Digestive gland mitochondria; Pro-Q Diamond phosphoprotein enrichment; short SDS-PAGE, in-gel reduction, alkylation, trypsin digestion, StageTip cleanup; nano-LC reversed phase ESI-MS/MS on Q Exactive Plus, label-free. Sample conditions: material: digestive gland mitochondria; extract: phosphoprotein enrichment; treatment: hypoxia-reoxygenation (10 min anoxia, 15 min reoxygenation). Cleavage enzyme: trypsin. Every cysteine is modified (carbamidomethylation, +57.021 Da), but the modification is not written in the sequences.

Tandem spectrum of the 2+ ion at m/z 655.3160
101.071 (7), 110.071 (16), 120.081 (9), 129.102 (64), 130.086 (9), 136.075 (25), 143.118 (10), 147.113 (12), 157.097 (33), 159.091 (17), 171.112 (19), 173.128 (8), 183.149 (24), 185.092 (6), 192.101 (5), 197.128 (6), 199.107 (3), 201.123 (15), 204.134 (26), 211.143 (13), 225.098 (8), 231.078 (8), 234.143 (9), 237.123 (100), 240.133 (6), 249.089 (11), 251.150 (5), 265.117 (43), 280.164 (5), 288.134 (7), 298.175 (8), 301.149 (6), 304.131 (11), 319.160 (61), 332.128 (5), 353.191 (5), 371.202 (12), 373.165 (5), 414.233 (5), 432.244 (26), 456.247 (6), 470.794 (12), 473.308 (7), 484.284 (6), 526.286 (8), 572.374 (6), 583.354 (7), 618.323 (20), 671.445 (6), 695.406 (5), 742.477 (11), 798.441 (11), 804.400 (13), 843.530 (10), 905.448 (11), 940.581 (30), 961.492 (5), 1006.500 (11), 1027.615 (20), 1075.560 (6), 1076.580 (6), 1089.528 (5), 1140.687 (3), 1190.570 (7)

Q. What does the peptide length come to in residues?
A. 11 residues in total.

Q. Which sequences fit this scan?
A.
* GVM(ox)TTWWIN(deam)GK (0.99)

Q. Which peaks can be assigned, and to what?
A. y1 at 147.113 | y2 at 204.134 | y3 at 319.160 | y4 at 432.244 | y5 at 618.323 | y6 at 804.400 | y7 at 905.448 | y8 at 1006.500 | b2 at 157.097 | b3 at 304.131 | y1-NH3 at 130.086 | y4-H2O at 414.233 | y5-NH3^2+ at 301.149 | y9-CH4SO at 1089.528 | b3-CH4SO at 240.133 | a2 at 129.102 | Imm-W at 159.091

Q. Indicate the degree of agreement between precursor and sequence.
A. Error +0.1 ppm vs. calculated m/z 655.3159.